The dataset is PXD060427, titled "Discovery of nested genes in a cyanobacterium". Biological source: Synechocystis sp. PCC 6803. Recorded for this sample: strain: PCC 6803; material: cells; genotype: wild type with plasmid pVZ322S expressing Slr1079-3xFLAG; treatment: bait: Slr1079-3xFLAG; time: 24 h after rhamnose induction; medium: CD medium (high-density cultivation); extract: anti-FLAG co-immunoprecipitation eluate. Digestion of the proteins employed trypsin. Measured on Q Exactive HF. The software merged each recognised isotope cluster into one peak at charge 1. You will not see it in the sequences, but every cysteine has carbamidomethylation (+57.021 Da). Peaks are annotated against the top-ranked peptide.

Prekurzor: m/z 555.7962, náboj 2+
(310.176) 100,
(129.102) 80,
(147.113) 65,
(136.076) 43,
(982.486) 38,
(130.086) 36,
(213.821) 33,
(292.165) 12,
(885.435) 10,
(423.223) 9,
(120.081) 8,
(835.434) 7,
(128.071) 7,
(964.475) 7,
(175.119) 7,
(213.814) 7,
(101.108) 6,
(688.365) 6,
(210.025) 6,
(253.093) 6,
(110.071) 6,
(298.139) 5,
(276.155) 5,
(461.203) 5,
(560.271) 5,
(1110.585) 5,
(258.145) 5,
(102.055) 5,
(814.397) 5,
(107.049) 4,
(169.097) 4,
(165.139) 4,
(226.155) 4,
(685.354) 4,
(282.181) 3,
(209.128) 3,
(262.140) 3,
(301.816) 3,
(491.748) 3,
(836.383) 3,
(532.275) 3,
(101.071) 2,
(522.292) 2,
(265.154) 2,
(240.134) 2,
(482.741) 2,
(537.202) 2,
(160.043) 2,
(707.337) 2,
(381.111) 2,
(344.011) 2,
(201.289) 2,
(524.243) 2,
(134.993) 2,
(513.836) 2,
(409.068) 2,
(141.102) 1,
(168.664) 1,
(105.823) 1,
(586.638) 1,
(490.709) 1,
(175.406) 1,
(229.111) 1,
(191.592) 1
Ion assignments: 147.113 -> y_1+, 276.155 -> y_2+, 423.223 -> y_3+, 522.292 -> y_4+, 685.354 -> y_5+, 814.397 -> y_6+, 885.435 -> y_7+, 982.486 -> y_8+, 491.748 -> y_8++, 226.155 -> b_2+, 688.365 -> b_6+, 835.434 -> b_7+, 964.475 -> b_8+, 482.741 -> b_8++, 129.102 -> y_1-H2O+, 130.086 -> y_1-NH3+, 258.145 -> y_2-H2O+, 209.128 -> b_2-NH3+, 101.108 -> a_1+, 1110.585 -> parent+, 141.102 -> PA-CO internal, 169.097 -> PA internal, 298.139 -> PAE internal, 461.203 -> PAEY internal, 560.271 -> PAEYV internal, 707.337 -> PAEYVF internal, 102.055 -> immonium E, 120.081 -> immonium F, 136.076 -> immonium Y
Candidate: KPAEYVFEK
Probability: 99%
PTMs: none; Calculated mass: 1109.5757 Da; Error: +1.9 ppm; Backbone bonds with an ion: 8 of 8; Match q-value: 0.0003; Neutral mass: 1109.578 Da